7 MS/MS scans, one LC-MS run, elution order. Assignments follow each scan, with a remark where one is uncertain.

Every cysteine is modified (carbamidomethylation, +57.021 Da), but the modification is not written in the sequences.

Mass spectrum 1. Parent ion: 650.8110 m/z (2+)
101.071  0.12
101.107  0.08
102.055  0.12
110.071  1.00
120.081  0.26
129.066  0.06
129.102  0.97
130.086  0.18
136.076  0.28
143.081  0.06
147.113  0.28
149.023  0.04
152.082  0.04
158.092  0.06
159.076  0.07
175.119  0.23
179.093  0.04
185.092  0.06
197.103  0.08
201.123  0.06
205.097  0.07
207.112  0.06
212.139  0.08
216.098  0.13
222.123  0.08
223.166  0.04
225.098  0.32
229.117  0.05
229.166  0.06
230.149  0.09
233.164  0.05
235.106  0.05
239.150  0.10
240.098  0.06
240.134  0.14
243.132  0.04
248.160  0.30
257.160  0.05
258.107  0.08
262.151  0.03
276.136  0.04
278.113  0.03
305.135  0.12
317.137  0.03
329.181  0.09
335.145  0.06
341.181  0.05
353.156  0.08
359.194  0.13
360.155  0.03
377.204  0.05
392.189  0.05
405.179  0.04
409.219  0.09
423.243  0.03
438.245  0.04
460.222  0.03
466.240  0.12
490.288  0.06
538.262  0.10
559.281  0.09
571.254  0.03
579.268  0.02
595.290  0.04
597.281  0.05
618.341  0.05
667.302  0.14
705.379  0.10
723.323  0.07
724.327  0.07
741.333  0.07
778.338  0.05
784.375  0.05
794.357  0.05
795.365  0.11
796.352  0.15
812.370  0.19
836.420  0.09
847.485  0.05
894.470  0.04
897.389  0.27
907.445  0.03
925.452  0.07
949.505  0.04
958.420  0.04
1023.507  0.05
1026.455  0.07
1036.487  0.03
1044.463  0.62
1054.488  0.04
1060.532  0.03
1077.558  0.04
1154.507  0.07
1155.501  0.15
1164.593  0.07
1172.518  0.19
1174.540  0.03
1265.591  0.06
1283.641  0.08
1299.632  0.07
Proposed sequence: KQFTEEEFSR (prob. 0.99)
Chemical formula: C57H85N15O20
Calculated mass: 1299.6095 Da
Explained intensity: 30%
Labelled peaks: [(1044.463, "y8"), (897.389, "y7"), (120.081, "imm. F"), (175.119, "y1"), (1172.518, "y9"), (796.352, "y6"), (1155.501, "y9-NH3"), (667.302, "y5"), (240.134, "b2-NH3"), (102.055, "imm. E"), (101.071, "imm. Q"), (538.262, "y4"), (239.150, "b2-H2O"), (409.219, "y3"), (101.107, "a1"), (1154.507, "y9-H2O"), (1026.455, "y8-H2O"), (158.092, "y1-NH3"), (229.166, "a2"), (778.338, "y6-H2O"), (257.160, "b2"), (392.189, "y3-NH3"), (262.151, "y2")]
Another precursor seems to contribute: HSQLMSGALETK (2+, m/z 651.33): y1 147.113, b2 225.098, y2 248.160, b3 353.156, y3 377.204, b4 466.240, y4 490.288, b5 597.281, y6 618.341, y7 705.379, b7 741.333, b8 812.370, y8 836.420, b9 925.452, y9 949.505, y10 1077.558, y11 1164.593

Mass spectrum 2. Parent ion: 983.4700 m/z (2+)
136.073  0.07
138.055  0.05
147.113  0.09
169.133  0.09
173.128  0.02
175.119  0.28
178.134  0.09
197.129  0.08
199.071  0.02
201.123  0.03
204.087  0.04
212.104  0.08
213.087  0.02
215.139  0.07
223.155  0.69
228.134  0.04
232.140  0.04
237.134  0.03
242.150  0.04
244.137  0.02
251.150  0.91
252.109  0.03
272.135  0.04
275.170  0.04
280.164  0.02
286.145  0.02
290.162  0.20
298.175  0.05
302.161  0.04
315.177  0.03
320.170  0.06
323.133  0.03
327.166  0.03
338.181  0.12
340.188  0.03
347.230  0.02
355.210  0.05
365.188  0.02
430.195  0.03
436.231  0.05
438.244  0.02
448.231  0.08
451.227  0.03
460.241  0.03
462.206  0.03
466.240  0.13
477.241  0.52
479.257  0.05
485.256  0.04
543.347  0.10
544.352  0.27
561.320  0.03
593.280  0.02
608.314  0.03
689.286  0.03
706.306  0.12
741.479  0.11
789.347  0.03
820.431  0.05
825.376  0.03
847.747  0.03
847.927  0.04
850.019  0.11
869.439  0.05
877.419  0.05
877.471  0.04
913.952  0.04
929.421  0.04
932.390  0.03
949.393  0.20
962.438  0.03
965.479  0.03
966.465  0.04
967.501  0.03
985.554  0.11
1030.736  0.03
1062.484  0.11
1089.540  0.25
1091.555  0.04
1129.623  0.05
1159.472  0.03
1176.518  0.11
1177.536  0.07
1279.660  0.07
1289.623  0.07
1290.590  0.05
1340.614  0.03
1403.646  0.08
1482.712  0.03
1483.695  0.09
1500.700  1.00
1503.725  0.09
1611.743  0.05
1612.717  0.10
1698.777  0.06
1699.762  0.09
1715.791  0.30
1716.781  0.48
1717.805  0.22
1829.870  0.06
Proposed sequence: HLSQPNLNINENDSTNR (prob. 0.99)
Chemical formula: C79H128N28O31
Calculated mass: 1964.9300 Da
Explained intensity: 57%
Labelled peaks: [(1500.700, "y13"), (251.150, "b2"), (223.155, "a2"), (477.241, "y4"), (1716.781, "y15 M+1"), (1715.791, "y15"), (175.119, "y1"), (949.393, "y8"), (466.240, "b4"), (706.306, "y6"), (338.181, "b3"), (1062.484, "y9"), (1176.518, "y10"), (212.104, "int PN"), (1403.646, "y12"), (448.231, "b4-H2O"), (320.170, "b3-H2O"), (1698.777, "y15-NH3"), (1611.743, "y14-NH3"), (228.134, "int NL"), (272.135, "y2-NH3"), (201.123, "int LS"), (689.286, "y6-NH3"), (438.244, "a4"), (173.128, "int LS-CO")]

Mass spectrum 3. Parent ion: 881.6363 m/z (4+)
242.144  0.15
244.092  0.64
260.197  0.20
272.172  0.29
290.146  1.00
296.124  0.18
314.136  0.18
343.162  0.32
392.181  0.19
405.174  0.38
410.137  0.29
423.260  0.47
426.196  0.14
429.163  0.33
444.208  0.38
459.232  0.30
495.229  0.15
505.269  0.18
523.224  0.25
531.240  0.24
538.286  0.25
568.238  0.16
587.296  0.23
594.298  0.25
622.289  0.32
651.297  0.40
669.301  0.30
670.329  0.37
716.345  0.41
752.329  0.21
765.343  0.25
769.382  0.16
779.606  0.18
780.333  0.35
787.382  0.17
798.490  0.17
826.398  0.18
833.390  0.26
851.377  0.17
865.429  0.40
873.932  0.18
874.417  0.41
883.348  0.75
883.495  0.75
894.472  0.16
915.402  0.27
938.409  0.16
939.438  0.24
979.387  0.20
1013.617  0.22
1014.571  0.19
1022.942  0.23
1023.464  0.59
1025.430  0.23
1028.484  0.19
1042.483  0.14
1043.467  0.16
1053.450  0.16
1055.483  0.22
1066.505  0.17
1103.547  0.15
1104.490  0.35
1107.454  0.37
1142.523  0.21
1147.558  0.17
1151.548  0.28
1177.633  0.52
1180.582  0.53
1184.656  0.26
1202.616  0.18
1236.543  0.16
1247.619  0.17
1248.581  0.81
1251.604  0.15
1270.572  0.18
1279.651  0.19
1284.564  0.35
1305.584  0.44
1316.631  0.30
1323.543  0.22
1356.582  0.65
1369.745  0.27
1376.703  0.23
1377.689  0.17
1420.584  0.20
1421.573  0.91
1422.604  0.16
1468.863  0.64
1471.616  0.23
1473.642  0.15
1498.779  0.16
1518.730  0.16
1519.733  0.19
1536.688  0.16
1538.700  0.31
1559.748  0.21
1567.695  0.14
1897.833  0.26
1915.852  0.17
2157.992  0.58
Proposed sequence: FSNYSNSVHQQHHVYSEIPTDDSAETMM[+15.9949]PR (prob. 0.55) / FSNYSNSVHQQHHVYSEIPTDDSAETM[+15.9949]MPR (prob. 0.35)
Labelled peaks (first sequence): [(2157.992, "b18"), (716.345, "y6-CH4SO"), (651.297, "y5"), (780.333, "y6"), (1284.564, "b22-H2O²⁺"), (272.172, "y2"), (915.402, "b24³⁺"), (833.390, "b14²⁺"), (1897.833, "b16-H2O"), (587.296, "y5-CH4SO"), (1022.942, "b17²⁺"), (851.377, "y7"), (1915.852, "b16"), (787.382, "y7-CH4SO"), (938.409, "y8"), (1053.450, "y9"), (426.196, "y7²⁺")]

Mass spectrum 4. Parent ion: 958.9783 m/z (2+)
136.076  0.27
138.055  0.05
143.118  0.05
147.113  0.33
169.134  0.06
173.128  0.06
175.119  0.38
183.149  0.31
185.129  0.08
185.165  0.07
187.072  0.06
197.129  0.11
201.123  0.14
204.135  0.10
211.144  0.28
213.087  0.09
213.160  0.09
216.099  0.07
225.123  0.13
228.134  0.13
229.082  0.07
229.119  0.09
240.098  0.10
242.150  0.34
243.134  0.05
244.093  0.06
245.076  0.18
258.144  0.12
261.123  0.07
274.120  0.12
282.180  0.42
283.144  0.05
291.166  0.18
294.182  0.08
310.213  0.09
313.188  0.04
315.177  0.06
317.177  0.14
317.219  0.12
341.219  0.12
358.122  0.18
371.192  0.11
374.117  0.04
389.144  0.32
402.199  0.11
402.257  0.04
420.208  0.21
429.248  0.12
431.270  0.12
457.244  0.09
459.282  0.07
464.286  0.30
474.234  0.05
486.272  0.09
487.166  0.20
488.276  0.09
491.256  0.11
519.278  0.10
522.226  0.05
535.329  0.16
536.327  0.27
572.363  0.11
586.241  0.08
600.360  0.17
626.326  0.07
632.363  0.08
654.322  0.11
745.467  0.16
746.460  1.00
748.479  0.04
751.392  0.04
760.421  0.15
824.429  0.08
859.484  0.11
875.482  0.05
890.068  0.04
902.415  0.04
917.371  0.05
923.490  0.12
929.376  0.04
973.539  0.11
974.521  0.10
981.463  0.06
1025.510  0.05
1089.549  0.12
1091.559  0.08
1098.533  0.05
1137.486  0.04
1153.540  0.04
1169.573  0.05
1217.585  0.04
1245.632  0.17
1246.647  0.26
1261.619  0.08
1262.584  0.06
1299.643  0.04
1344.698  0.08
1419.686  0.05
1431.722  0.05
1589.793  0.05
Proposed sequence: LQEQGENCVVQLVESGK (prob. 0.90)
Chemical formula: C79H133N23O30S
Calculated mass: 1915.9309 Da
Explained intensity: 16%
Labelled peaks: [(242.150, "b2"), (147.113, "y1"), (420.208, "y4"), (291.166, "y3"), (760.421, "y7"), (225.123, "b2-NH3"), (371.192, "b3"), (859.484, "y8"), (402.199, "y4-H2O"), (204.135, "y2"), (519.278, "y5"), (632.363, "y6")]

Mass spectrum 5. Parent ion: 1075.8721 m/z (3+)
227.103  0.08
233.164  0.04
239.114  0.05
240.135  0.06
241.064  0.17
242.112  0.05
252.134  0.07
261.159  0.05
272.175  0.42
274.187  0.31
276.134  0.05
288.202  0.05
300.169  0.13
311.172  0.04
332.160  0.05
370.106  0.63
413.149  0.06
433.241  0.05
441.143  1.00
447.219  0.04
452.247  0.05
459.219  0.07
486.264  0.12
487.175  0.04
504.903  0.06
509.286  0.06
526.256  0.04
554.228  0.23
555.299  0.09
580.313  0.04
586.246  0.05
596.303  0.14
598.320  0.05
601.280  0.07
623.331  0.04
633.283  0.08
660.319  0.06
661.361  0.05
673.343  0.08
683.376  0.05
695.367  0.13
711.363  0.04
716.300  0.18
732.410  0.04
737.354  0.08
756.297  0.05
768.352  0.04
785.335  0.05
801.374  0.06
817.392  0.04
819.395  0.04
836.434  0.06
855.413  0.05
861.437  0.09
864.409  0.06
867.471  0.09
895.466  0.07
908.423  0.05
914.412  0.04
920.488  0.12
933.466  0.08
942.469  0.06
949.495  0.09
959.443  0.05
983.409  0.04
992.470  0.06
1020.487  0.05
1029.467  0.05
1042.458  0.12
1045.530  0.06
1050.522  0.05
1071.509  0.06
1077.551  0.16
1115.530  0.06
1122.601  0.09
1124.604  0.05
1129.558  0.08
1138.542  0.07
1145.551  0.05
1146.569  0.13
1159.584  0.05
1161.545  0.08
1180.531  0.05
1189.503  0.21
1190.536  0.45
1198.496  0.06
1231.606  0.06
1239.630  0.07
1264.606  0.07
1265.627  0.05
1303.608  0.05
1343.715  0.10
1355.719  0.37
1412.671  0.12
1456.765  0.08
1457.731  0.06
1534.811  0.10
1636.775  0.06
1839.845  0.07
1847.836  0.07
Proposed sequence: TQAYHDPTQFPPGSLVMPLYSTVVYGQTK (prob. 0.90)
Chemical formula: C148H221N35O44S
Calculated mass: 3224.5852 Da
Explained intensity: 10%
Labelled peaks: [(1355.719, "y12"), (716.300, "b6"), (596.303, "y5"), (695.367, "y6"), (1042.458, "b9"), (433.241, "y4")]

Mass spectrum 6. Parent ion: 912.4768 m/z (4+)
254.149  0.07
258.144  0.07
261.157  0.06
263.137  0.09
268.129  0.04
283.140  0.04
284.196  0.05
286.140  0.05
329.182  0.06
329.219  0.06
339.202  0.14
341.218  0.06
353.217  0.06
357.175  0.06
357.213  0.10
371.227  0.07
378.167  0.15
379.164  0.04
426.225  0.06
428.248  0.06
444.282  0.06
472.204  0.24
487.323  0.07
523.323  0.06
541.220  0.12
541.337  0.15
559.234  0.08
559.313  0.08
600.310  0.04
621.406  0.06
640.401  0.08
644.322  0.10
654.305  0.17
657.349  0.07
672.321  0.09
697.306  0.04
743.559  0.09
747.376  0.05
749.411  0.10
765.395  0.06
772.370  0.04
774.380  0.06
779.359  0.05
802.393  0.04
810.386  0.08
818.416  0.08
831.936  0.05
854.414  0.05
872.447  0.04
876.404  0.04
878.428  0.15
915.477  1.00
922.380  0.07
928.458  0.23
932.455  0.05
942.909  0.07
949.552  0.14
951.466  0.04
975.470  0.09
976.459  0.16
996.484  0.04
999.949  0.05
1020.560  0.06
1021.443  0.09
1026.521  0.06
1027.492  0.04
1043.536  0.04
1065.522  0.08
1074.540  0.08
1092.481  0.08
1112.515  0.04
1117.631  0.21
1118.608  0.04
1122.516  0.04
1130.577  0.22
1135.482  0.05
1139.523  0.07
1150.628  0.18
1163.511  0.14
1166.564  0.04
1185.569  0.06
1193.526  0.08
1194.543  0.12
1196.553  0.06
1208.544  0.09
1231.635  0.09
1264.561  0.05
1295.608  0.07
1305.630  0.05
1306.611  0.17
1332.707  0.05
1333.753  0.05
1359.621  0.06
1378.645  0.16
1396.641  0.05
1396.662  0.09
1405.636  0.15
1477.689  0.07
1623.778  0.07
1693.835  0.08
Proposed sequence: VGSLIAVLATPDEHWQEVAASAASLSQPSTADSIPK (prob. 0.90)
Chemical formula: C160H256N42O55
Calculated mass: 3645.8526 Da
Explained intensity: 32%
Labelled peaks: [(915.477, "y9"), (472.204, "int PSTAD"), (1130.577, "y11"), (541.337, "b6"), (339.202, "b4-H2O"), (357.213, "b4"), (1693.835, "b34-NH3²⁺"), (559.234, "int PSTADS"), (818.416, "y8"), (640.401, "b7"), (559.313, "y5"), (258.144, "int GSL"), (371.227, "int GSLI"), (1026.521, "y10-NH3"), (357.175, "int QEV"), (329.182, "int LSQ"), (523.323, "b6-H2O"), (329.219, "a4"), (444.282, "y4"), (284.196, "int IAV"), (286.140, "int PST"), (268.129, "int PST-H2O"), (1043.536, "y10")]

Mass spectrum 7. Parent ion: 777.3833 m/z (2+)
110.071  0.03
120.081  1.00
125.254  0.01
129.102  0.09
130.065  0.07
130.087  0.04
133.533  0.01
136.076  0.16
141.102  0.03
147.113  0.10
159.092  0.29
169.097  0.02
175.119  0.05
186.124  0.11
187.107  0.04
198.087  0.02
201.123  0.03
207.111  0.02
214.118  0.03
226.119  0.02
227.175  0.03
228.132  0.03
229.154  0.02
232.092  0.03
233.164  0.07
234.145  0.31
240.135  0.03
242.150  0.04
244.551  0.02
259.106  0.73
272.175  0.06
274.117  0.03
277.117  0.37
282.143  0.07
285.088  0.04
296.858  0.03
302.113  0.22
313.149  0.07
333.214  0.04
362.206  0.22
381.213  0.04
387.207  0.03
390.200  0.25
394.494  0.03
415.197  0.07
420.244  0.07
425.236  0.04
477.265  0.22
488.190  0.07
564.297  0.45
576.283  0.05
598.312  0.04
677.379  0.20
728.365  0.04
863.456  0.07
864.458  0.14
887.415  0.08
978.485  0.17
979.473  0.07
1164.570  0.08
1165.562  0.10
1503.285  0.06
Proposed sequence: [+42.0106]-SFIWDWLSGSVSK (prob. 0.99)
Chemical formula: C74H104N16O21
Calculated mass: 1552.7562 Da
Explained intensity: 75%
Labelled peaks: [(120.081, "imm. F"), (259.106, "b2-H2O"), (564.297, "y6"), (277.117, "b2"), (234.145, "y2"), (159.092, "imm. W"), (390.200, "b3"), (302.113, "int WD"), (477.265, "y5"), (362.206, "a3"), (677.379, "y7"), (978.485, "y9"), (147.113, "y1"), (129.102, "y1-H2O"), (1164.570, "y10"), (488.190, "int WDW"), (863.456, "y8"), (415.197, "int IWD"), (420.244, "y4"), (576.283, "b4"), (187.107, "int SV"), (130.087, "y1-NH3"), (333.214, "y3"), (232.092, "int SGS"), (201.123, "int LS"), (274.117, "int WD-CO"), (169.097, "int SV-H2O")]

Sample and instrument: Sampled organism(s): Schistosoma mansoni. Experimental condition: material: male head; time: adult, 45 days after mouse infection; sex: male. Proteolysis: trypsin.